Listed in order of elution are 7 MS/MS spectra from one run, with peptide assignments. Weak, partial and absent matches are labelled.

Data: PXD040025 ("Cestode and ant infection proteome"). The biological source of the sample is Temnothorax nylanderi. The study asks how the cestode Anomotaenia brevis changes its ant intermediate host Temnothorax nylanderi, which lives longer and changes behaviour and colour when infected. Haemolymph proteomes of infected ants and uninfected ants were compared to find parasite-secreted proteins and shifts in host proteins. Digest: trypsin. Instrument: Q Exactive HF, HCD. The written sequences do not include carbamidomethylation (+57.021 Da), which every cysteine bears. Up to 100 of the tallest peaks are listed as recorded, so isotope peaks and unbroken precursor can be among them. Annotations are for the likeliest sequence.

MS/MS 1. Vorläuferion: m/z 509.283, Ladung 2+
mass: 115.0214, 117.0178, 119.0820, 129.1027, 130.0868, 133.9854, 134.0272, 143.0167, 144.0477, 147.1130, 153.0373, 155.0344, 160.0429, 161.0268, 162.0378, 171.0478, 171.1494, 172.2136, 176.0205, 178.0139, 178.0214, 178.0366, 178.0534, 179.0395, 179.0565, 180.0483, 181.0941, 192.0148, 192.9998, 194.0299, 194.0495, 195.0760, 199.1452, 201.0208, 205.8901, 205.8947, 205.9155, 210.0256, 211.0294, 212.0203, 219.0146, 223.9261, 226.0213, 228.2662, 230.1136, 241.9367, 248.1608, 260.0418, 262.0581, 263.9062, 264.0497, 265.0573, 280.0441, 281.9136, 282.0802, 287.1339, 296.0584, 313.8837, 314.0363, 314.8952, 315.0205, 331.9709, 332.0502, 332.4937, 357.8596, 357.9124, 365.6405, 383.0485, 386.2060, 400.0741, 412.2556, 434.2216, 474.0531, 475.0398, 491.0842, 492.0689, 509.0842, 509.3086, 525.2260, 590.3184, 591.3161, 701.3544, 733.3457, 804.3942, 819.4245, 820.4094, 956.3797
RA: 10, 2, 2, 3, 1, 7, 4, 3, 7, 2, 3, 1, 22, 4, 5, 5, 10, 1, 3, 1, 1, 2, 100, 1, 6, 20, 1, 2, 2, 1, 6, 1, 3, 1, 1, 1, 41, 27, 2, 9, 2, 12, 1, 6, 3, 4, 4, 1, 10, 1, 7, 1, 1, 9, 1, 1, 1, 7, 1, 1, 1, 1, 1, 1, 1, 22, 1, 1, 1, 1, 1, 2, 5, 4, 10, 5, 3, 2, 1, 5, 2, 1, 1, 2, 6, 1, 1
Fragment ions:
* 129.1027 = y1-H2O
* 130.0868 = y1-NH3
* 147.1130 = y1
* 171.1494 = a2
* 199.1452 = b2
* 248.1608 = y2
* 434.2216 = y4
* 590.3184 = y6
* 591.3161 = y6 M+1
* 701.3544 = y7-NH3
* 819.4245 = y8
Putative IDs:
1. VVTQGVADTK, fair, 70%
2. another sequence or form, speculative, 30%
Measured neutral mass: 1016.551 Da

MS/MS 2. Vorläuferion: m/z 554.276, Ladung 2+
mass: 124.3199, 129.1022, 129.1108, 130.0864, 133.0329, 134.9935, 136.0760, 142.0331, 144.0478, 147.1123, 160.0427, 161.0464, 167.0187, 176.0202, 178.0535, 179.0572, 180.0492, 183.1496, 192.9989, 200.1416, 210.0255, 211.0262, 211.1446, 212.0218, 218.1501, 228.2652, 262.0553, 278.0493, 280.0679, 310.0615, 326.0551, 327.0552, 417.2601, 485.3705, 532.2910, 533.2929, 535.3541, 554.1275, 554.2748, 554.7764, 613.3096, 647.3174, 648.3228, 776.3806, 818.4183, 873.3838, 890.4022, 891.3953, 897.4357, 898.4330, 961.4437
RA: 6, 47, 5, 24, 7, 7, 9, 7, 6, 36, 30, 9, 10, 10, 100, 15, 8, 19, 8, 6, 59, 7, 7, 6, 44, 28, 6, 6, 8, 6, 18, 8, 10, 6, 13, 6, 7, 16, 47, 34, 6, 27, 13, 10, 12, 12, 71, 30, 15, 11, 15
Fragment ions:
* 129.1022 = y1-H2O
* 130.0864 = y1-NH3
* 147.1123 = y1
* 200.1416 = y2-H2O
* 218.1501 = y2
* 417.2601 = b3
* 532.2910 = b4
* 533.2929 = b4 M+1
* 554.2748 = precursor(2+)
* 554.7764 = precursor(2+) M+1
* 647.3174 = b5
* 648.3228 = b5 M+1
* 873.3838 = b7-NH3
* 890.4022 = b7
* 961.4437 = b8
Putative IDs:
1. RFLDDQDAK, good, 85%
2. another sequence or form, speculative, 15%
Measured neutral mass: 1106.537 Da

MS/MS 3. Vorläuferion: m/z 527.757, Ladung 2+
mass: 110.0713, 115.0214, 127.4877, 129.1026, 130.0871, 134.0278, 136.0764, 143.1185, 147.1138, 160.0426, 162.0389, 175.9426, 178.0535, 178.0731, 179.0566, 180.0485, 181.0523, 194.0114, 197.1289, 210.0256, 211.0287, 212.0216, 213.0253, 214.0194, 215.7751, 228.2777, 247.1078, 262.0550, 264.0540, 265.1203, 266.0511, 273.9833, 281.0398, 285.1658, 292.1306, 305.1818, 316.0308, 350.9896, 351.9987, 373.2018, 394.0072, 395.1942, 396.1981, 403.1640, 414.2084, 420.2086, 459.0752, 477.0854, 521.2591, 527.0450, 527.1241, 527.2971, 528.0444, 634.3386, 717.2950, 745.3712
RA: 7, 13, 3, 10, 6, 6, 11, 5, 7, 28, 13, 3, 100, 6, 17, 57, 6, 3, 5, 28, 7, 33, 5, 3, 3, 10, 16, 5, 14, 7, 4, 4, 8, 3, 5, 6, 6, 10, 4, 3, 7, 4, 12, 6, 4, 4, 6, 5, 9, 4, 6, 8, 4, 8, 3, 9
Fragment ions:
* 129.1026 = y1-H2O
* 130.0871 = y1-NH3
* 136.0764 = imm(Y)
* 147.1138 = y1
* 265.1203 = a2
* 305.1818 = y3
* 403.1640 = b3-H2O
* 420.2086 = y4
* 521.2591 = y5
* 634.3386 = y6
* 745.3712 = y7-NH3
Putative IDs:
1. EYQLTDSAK, good, 90%
Measured neutral mass: 1053.499 Da

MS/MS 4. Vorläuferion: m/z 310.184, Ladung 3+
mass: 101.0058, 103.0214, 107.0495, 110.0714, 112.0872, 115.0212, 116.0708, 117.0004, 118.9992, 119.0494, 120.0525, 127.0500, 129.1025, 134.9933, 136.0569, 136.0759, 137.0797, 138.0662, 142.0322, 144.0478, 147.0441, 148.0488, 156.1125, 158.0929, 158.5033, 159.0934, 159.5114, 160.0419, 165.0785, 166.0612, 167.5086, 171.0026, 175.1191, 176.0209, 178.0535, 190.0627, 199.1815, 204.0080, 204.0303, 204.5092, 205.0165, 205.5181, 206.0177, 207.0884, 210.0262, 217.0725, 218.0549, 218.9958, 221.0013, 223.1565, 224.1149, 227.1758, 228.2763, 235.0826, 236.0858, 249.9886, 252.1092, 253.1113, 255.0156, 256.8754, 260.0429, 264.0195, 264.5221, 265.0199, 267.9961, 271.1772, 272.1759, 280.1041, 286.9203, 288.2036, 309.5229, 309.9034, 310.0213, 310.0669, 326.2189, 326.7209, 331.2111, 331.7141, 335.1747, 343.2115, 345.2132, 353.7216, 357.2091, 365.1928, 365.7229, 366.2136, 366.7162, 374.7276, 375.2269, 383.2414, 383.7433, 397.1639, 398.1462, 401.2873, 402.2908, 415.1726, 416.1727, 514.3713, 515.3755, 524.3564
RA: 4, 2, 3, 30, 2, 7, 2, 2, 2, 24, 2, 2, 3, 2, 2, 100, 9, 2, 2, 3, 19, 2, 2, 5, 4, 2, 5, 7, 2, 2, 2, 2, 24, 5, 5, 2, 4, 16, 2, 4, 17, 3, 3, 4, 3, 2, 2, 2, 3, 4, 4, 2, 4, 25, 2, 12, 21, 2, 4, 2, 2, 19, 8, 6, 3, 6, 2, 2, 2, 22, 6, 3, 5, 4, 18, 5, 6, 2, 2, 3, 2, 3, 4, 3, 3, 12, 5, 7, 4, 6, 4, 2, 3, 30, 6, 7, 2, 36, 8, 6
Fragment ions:
* 110.0714 = imm(H)
* 112.0872 = imm(R-NH3)
* 136.0759 = imm(Y)
* 137.0797 = imm(Y) M+1
* 158.0929 = y1-NH3
* 175.1191 = y1
* 199.1815 = int(II-CO)
* 224.1149 = int(NH-CO)
* 227.1758 = int(II)
* 252.1092 = int(NH)
* 253.1113 = int(NH) M+1
* 271.1772 = y2-NH3
* 288.2036 = y2
* 326.2189 = y5(2+)
* 326.7209 = y5(2+) M+1
* 365.1928 = int(NHI)
* 374.7276 = y6-NH3(2+)
* 375.2269 = y6-NH3(2+) M+1
* 383.2414 = y6(2+)
* 383.7433 = y6(2+) M+1
* 397.1639 = b3-H2O
* 398.1462 = b3-NH3
* 401.2873 = y3
* 402.2908 = y3 M+1
* 415.1726 = b3
* 416.1727 = b3 M+1
* 514.3713 = y4
* 515.3755 = y4 M+1
Putative IDs:
1. YNHIILR, firm, 98%
From protein: Uncharacterized protein LOC112459757 isoform X1 (LOC112459757, A0A6J1QGM3)
Measured neutral mass: 927.530 Da

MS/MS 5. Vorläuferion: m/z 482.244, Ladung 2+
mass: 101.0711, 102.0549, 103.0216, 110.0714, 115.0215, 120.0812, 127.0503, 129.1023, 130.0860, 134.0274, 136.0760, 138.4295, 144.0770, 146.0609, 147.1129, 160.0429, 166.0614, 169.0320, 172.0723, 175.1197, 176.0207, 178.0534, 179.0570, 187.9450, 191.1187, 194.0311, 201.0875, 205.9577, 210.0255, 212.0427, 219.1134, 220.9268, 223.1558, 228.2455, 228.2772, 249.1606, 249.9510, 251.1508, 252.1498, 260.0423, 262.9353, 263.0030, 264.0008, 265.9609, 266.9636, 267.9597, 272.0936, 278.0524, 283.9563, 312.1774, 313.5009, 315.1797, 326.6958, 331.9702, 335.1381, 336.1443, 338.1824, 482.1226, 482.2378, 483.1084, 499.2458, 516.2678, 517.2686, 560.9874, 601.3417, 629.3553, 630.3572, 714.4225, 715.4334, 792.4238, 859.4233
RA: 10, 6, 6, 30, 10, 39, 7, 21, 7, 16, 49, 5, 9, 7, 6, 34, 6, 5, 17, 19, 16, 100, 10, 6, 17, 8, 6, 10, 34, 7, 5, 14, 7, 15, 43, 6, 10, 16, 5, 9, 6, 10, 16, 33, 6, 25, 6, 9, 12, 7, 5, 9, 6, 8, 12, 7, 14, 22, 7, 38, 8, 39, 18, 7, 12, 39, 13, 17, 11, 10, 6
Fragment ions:
* 110.0714 = imm(H)
* 120.0812 = imm(F)
* 136.0760 = imm(Y)
* 144.0770 = a2
* 172.0723 = b2
* 175.1197 = y1
* 312.1774 = y2
* 315.1797 = y5(2+)
* 335.1381 = b3
* 499.2458 = y4-NH3
* 516.2678 = y4
* 517.2686 = y4 M+1
* 629.3553 = y5
* 630.3572 = y5 M+1
* 792.4238 = y6
Putative IDs:
1. NGYLGFHR, fair, 70%
2. another sequence or form, speculative, 30%
Measured neutral mass: 962.473 Da

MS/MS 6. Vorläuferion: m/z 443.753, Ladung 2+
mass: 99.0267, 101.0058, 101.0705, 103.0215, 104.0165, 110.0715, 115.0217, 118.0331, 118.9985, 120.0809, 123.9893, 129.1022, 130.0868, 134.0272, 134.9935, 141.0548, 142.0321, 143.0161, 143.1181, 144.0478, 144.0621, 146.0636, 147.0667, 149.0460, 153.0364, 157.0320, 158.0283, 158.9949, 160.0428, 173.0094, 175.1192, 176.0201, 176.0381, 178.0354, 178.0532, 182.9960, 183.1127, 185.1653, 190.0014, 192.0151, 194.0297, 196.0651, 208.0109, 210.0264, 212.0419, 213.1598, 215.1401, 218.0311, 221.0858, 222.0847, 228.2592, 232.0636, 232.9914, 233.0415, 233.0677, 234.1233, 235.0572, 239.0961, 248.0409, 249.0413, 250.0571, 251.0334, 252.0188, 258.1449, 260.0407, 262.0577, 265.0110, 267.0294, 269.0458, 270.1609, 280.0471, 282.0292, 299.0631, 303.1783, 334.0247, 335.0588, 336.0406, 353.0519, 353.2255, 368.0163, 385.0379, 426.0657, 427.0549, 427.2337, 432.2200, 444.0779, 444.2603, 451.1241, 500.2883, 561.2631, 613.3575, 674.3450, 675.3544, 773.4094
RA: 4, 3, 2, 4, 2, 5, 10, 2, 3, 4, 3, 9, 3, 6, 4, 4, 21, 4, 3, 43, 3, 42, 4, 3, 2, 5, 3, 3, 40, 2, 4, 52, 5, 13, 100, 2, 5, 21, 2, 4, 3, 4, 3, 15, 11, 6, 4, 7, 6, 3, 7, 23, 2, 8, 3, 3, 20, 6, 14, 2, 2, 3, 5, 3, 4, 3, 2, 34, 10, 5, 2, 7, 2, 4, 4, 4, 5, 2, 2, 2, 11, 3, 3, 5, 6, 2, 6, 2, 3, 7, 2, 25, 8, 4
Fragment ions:
* 175.1192 = y1
* 185.1653 = a2
* 213.1598 = b2
* 303.1783 = y3
* 432.2200 = y4
* 561.2631 = y5
* 674.3450 = y6
* 675.3544 = y6 M+1
* 773.4094 = y7
Putative IDs:
1. LVLEEAGR, good, 85%
2. another sequence or form, speculative, 15%
Measured neutral mass: 885.491 Da

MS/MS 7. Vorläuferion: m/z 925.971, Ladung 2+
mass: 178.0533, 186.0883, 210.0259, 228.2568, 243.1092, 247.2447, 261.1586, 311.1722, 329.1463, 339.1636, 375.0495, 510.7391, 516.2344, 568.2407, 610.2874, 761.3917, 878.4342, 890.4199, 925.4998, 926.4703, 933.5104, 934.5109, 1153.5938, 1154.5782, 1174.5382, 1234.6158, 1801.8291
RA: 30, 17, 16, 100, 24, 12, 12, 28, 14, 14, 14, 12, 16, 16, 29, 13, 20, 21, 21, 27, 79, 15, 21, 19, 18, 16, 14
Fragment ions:
* 186.0883 = b2
* 243.1092 = b3
* 261.1586 = y2
* 568.2407 = b7-NH3
* 610.2874 = y5
* 933.5104 = y8
* 934.5109 = y8 M+1
* 1153.5938 = y10
Putative IDs:
1. QGGLGGDLGYPLLSDFNK, good, 90%
Measured neutral mass: 1849.927 Da